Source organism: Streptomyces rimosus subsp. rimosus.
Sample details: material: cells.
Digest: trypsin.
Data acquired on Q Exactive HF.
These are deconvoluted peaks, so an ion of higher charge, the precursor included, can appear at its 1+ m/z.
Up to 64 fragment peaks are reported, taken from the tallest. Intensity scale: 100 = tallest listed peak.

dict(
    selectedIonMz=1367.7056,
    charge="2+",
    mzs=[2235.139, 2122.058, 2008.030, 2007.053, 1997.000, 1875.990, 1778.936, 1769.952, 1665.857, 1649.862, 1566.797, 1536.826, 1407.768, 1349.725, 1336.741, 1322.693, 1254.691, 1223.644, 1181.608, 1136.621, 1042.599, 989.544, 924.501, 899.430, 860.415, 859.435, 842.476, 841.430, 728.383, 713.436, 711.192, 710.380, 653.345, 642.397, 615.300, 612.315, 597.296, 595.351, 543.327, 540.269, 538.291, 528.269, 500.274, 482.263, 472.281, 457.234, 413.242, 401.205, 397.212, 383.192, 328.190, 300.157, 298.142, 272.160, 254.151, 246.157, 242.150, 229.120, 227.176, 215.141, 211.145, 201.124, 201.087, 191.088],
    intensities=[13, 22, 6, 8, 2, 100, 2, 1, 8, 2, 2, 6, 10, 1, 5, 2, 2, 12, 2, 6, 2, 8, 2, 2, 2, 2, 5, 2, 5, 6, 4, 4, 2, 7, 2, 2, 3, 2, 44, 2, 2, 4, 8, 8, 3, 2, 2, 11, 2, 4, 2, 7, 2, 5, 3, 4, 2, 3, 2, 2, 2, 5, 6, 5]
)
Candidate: SIAEVLDMPIEEALSFFEAVPSIAR
Confidence in the match: very strong
Alternatives: none
PTMs: none | Elemental formula: C124H196N28O39S | Theoretical neutral mass: 2733.3935 Da | Precursor mass error: +1.1 ppm | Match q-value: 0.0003 | From protein: UvrABC system protein A (uvrA4, A0ABY3Z8P0) | Protein's organism: Streptomyces rimosus | Observed mass: 2733.397 Da | Residues whose order the peaks leave open: S1-I2, P21-I23, A24-R25
Explained peaks:
- int AE, 201.087
- b2, 201.124
- int PI, 211.145
- int EV, 229.120
- y2, 246.157
- b3-H2O, 254.151
- b3, 272.160
- int AEV, 300.157
- int VLD, 328.190
- b4-H2O, 383.192
- int EAVP, 397.212
- b4, 401.205
- int IAEV, 413.242
- int EVLD, 457.234
- a5, 472.281
- b5-H2O, 482.263
- b5, 500.274
- int PIEEA, 540.269
- y5, 543.327
- b6-H2O, 595.351
- y6, 642.397
- b7-H2O, 710.380
- y7, 713.436
- b7, 728.383
- y8, 842.476
- b8, 859.435
- y9, 989.544
- y10, 1136.621
- y11, 1223.644
- y12, 1336.741
- y13, 1407.768
- y14, 1536.826
- y15, 1665.857
- y16, 1778.936
- y17, 1875.990
- y18, 2007.053
- y19, 2122.058
- y20, 2235.139